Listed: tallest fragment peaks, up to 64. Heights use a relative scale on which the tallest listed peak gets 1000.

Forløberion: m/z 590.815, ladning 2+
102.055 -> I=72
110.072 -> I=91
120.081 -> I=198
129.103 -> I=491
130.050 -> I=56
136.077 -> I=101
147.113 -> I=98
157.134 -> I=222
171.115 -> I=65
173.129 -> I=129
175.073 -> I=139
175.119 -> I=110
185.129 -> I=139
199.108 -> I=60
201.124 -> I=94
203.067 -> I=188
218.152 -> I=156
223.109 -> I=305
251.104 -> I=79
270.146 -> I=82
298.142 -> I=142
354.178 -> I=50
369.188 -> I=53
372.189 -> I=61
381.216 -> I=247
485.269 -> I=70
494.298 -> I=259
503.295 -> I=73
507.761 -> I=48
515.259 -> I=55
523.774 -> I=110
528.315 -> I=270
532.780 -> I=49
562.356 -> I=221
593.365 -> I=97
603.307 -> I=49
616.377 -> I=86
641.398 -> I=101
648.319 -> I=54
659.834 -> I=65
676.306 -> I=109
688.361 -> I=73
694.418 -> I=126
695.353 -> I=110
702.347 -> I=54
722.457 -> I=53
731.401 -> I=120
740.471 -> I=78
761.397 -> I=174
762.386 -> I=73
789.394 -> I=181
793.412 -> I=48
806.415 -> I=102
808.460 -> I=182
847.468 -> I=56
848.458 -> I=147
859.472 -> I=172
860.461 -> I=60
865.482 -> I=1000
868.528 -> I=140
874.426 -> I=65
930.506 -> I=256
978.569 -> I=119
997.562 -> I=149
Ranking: {"DSIGNTVLYAK": "almost certain"}
Modifications: none
Intensity explained: 43%
Residues whose order the peaks leave open: D1-S2
Peak assignments:
- 865.482: y8
- 129.103: y1-H2O
- 494.298: y4
- 381.216: y3
- 203.067: b2
- 808.460: y7
- 218.152: y2
- 848.458: y8-NH3
- 298.142: b3-H2O
- 175.073: a2
- 694.418: y6
- 978.569: y9
- 136.077: Imm-Y
- 147.113: y1
- 593.365: y5
- 201.124: y2-NH3
- 372.189: int(SIGN)
- 847.468: y8-H2O

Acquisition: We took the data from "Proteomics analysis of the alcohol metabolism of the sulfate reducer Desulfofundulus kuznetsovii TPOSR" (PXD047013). Source species: Desulfofundulus sp. TPOSR. Recorded for this sample: strain: TPOSR (DSM 110707); genome: GCF_011393055.1; material: cells; treatment: lactate (20 mM) as electron donor; time: mid-exponential phase. Peptides were generated by digestion with trypsin. The instrument in this experiment was Orbitrap Exploris 480; ions were fragmented by HCD.